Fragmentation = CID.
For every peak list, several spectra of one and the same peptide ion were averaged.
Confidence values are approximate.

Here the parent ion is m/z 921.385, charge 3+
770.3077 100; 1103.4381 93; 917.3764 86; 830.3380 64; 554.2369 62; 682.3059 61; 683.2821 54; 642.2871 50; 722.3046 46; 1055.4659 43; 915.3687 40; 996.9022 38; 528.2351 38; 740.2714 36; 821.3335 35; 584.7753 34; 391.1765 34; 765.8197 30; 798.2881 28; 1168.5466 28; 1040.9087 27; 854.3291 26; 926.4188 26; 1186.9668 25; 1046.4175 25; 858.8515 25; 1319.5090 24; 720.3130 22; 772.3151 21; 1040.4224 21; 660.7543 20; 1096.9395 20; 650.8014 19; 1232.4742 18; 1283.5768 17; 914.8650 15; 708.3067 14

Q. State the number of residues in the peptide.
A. Its length is 24 residues.

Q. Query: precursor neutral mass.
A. 2761.133 Da, calculated as (m/z − 1.00728) × 3.

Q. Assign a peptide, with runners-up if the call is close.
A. AESVHGTPFEIDC[+57.0215]SEGEFSEYDEK, 99%

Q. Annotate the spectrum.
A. y3 at 391.18, b10 2+ at 528.24, y4 at 554.24, b11 2+ at 584.78, b12 2+ at 642.29, b7 at 682.31, y5 at 683.28, b13 2+ at 722.30, y12 2+ at 740.27, b14 2+ at 765.82, y6 at 770.31, b15-H2O 2+ at 821.33, b15 2+ at 830.34, y14 2+ at 854.33, b16 2+ at 858.85, precursor-H2O 3+ at 915.37, y7 at 917.38, b9 at 926.42, b18 2+ at 996.90, b19 2+ at 1040.42, y17 2+ at 1040.91, y8 at 1046.42, b10 at 1055.47, y9 at 1103.44, b11 at 1168.55, y10 at 1232.47, b12 at 1283.58, y11 at 1319.51

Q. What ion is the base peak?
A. Ion y6 is the peak at m/z 770.3077: the last 6 residues (SEYDEK), charge 1+.

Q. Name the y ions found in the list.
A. y3, y4, y5, y6, y7, y8, y9, y10, y11, y12, y14 and y17.

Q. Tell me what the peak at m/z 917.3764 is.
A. m/z 917.3764 is assigned as y7, that is, the last 7 residues (FSEYDEK), charge 1+.

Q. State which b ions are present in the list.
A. b7, b9, b10, b11, b12, b13, b14, b15, b16, b18 and b19.